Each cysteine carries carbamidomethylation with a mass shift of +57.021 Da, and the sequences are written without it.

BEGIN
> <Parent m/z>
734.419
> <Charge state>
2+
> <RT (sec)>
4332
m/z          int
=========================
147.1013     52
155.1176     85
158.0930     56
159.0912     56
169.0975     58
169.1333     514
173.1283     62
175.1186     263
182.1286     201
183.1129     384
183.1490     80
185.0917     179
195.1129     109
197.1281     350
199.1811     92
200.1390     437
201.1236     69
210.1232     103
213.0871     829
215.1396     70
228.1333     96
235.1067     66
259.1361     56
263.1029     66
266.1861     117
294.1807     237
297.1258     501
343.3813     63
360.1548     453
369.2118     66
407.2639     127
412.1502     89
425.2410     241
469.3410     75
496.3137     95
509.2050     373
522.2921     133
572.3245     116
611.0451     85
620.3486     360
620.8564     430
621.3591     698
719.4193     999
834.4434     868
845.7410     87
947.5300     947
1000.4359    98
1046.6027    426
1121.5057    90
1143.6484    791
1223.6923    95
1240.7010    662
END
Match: QVPPVIDVGQFIR [secure, 99%]
Calculated monoisotopic mass: 1466.8245 Da; Share of listed intensity explained: 66%; Backbone bonds with an ion: 8 of 12; From protein: High mobility group protein 1 (MMYC01_200647, A0A175WHA6); Observed mass: 1466.823 Da
Ion assignments: y1-NH3 158.0930; VP-CO internal 169.1333; y1 175.1186; PP internal 195.1129; VP internal 197.1281; a2 200.1390; b2-H2O 210.1232; b2 228.1333; VPP internal 294.1807; PPVI internal 407.2639; PVID internal 425.2410; PPVID internal 522.2921; y10++ 572.3245; y5 620.3486; y11++ 620.8564; PPVIDV internal 621.3591; y6 719.4193; y7 834.4434; y8 947.5300; y9 1046.6027; y10 1143.6484; y11 1240.7010

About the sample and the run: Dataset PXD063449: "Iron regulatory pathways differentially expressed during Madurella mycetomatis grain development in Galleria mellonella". Organism of origin: Madurella mycetomatis. Recorded for this sample: strain: MM55; material: mycelia; treatment: iron limitation; time: 7 days; medium: iron-deplete yeast nitrogen base with glucose and glutamine, pH 6.5; extract: SDS lysate, FASP tryptic digest. The protease here was trypsin. The fragmentation method was HCD, and the measurements were made on Q Exactive.